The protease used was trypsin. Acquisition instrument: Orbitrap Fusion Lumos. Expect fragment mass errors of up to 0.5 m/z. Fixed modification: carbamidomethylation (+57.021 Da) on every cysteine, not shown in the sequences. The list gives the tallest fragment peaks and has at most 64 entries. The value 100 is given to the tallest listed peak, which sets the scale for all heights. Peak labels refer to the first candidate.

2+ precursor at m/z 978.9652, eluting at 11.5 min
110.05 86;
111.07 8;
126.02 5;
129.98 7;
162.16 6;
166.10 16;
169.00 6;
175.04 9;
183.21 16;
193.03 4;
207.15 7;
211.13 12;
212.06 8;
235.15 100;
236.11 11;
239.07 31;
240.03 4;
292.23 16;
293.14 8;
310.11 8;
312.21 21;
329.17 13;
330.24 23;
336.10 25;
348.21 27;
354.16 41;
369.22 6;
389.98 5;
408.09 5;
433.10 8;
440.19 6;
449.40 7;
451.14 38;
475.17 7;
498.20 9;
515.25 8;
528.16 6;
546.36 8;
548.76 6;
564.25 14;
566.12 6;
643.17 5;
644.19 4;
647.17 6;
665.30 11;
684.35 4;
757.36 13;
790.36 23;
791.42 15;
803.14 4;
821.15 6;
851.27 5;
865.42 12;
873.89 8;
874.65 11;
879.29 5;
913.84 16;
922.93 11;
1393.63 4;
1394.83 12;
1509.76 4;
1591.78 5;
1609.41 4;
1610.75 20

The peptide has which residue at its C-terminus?
R, that is, arginine.

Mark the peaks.
175.04 -> y1 +R, 329.17 -> y3 +GP, 515.25 -> y4 +W, 790.36 -> y6 +FQ, 1393.63 -> y11, 873.89 -> y14++ +HTD, 211.13 -> b2 +IP, 348.21 -> b3 +H, 449.40 -> b4 +T, 564.25 -> b5 +D, 312.21 -> y3-NH3, 498.20 -> y4-NH3, 1591.78 -> y13-H2O, 193.03 -> b2-H2O, 330.24 -> b3-H2O, 546.36 -> b5-H2O, 1610.75 -> b13-H2O, 183.21 -> a2, 110.05 -> immonium H

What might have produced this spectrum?
1) IPHTDPVDYEFQWGPR - 99%

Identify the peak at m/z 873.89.
The ion observed at m/z 873.89 is y14++. It represents the last 14 residues (HTDPVDYEFQWGPR), charge 2+.